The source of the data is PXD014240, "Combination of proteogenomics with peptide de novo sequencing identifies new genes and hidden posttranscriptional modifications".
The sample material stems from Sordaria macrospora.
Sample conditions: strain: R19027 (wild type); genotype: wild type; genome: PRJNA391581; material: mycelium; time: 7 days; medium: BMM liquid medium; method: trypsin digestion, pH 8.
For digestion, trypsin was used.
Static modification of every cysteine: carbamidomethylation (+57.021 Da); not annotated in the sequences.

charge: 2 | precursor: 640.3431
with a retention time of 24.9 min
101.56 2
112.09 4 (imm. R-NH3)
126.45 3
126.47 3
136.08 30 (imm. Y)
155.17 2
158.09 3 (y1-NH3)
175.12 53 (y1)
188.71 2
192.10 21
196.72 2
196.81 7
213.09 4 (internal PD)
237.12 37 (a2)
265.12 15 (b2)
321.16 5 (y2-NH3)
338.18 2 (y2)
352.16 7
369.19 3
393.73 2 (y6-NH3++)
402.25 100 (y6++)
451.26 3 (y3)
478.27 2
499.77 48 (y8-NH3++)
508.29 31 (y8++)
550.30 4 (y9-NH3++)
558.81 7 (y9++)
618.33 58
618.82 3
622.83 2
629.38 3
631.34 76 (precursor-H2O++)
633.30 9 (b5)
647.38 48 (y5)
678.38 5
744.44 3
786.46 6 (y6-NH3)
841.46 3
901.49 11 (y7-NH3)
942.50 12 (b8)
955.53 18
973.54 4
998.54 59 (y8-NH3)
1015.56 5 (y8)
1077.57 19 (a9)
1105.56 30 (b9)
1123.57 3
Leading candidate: YTPDRPVLYR
Conf.: very high, 99%
PTMs: none
Monoisotopic mass: 1278.6721 Da
Mass error: -0.3 ppm
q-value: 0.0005
Protein match: Glycosyl transferase family 1 domain-containing protein (SMACR_05699, A0A8S8ZNX9)
Precursor neutral mass: 1278.672 Da